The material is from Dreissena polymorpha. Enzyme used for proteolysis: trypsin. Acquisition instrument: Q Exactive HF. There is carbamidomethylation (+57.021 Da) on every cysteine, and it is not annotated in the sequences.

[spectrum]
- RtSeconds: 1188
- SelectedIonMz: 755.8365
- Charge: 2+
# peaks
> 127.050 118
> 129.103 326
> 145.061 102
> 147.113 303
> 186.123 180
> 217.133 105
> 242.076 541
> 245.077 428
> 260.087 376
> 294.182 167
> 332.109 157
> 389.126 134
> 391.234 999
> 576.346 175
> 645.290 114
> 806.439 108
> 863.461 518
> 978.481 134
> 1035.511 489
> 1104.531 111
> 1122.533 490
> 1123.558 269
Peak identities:
127.050	b2-H2O
129.103	y1-H2O
145.061	b2
147.113	y1
186.123	internal GK
242.076	b3-H2O
245.077	internal DE
260.087	b3
294.182	y2
332.109	internal SDE
389.126	b4
391.234	y3
576.346	y5
806.439	y7
863.461	y8
978.481	y9
1035.511	y10
1104.531	y11-H2O
1122.533	y11
Peptide candidates: {"GSDESGDGTEGKPFK": "near certain, 99%"}
Theoretical neutral mass: 1509.6583 Da | Error: +0.1 ppm | Bond coverage: 11 of 14 | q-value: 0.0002 | Source protein: Asparagine--tRNA ligase, cytoplasmic (DPMN_115453, A0A9D4QSH3) | Observed mass: 1509.658 Da